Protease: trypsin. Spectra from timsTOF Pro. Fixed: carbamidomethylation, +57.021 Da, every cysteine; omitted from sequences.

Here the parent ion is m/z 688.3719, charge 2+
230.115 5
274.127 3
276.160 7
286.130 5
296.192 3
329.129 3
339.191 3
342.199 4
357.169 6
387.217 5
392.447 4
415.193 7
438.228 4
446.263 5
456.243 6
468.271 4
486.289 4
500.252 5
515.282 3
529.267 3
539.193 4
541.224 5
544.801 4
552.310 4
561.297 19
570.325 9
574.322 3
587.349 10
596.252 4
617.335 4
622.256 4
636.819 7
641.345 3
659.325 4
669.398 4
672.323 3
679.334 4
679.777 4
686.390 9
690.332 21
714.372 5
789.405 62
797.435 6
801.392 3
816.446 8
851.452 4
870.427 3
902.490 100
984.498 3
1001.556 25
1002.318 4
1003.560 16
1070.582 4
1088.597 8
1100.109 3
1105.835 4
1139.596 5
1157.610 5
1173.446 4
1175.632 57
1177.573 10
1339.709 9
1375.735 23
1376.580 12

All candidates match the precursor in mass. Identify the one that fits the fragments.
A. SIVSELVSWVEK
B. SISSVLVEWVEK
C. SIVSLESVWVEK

SISSVLVEWVEK, choice B. Matches (b and y ions) = 4 for A, 10 for B and 4 for C.

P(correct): 99%
Peak identities: 276.160 [y2] | 561.297 [y4] | 690.332 [y5] | 789.405 [y6] | 902.490 [y7] | 1001.556 [y8] | 1088.597 [y9] | 544.801 [y9²⁺] | 1175.632 [y10] | 587.349 [b6] | 672.323 [y5-H2O] | 1070.582 [y9-H2O] | 1157.610 [y10-H2O] | 357.169 [b4-H2O] | 456.243 [b5-H2O] | 797.435 [b8-H2O] | 1375.735 [precursor] | 342.199 [LVE internal] | 415.193 [VEW internal]